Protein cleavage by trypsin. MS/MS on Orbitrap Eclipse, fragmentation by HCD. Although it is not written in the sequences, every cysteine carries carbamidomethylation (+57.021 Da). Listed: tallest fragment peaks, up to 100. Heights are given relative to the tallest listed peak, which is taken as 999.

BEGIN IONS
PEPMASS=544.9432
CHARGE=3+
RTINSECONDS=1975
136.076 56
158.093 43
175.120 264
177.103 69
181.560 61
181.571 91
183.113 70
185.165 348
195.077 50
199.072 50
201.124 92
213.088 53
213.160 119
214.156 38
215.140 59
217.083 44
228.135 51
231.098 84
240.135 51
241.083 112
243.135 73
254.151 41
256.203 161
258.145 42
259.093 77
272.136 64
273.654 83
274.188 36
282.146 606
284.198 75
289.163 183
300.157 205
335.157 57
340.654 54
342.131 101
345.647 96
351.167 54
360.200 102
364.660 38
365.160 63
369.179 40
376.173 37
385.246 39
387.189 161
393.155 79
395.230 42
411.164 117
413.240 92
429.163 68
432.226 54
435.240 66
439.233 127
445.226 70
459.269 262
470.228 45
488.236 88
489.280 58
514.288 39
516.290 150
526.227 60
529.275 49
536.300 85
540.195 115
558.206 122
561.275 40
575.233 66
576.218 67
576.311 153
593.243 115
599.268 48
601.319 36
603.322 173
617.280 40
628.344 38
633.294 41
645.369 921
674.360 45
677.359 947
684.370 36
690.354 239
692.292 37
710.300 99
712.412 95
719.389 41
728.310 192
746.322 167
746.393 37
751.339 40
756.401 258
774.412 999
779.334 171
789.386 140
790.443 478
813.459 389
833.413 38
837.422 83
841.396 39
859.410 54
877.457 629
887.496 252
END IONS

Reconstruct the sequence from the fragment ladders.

Taking the precursor at m/z 544.9432 with its charge of 3+, we get a neutral mass of 1631.808 Da.

y-ion series, C-terminus onward, starting at 19.018 (water plus a proton):
y1 175.120: +156.102 = R
y2 289.163: +114.043 = N
y 459.269: +170.106 = perhaps A + V, or G + L/I (order unknown)
y 645.369: +186.100 = perhaps S + V (order unknown)
y 774.412: +129.043 = E
y 887.496: +113.084 = L/I
Spacing between the final y ion and MH+: 745.32 = a gap that this step does not resolve

b series, N-terminal end first, starting from the mass of a proton (1.007):
b2 259.093: +258.086 = perhaps E + E
b 576.218: +317.125 = perhaps M + W (order unknown)
b 746.322: +170.104 = perhaps A + V, or G + L/I (order unknown)
b 859.410: +113.088 = L/I

Partial sequence: [258.086 Da][317.125 Da][170.104 Da]LE[186.100 Da][170.106 Da]NR. L is written for L/I.

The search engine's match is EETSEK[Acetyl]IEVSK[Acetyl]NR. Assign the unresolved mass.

258.086 Da is EE, whose residues add up to 258.085.
317.125 Da is TSE, whose residues add up to 317.122.
170.104 Da is K[Acetyl], whose residues add up to 170.106.
186.100 Da is VS, whose residues add up to 186.100.
170.106 Da is K[Acetyl], whose residues add up to 170.106.
Whole peptide: calculated 1631.800 Da, measured 1631.808.

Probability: 90%
Fragment ions: 158.093 [y1-NH3], 175.120 [y1], 231.098 [a2], 241.083 [b2-H2O], 259.093 [b2], 272.136 [y2-NH3], 273.654 [y4^2], 289.163 [y2], 342.131 [b3-H2O], 364.660 [b6-H2O^2], 369.179 [internal-SEK[Acetyl]-H2O], 387.189 [internal-SEK[Acetyl]], 395.230 [internal-EK[Acetyl]I-H2O], 413.240 [internal-EK[Acetyl]I], 429.163 [b4-H2O], 459.269 [y3], 488.236 [internal-TSEK[Acetyl]], 529.275 [y4-NH3], 558.206 [b5-H2O], 576.218 [b5], 628.344 [y5-NH3], 645.369 [y5], 728.310 [b6-H2O], 746.322 [b6], 756.401 [y6-H2O], 774.412 [y6], 841.396 [b7-H2O], 859.410 [b7], 887.496 [y7]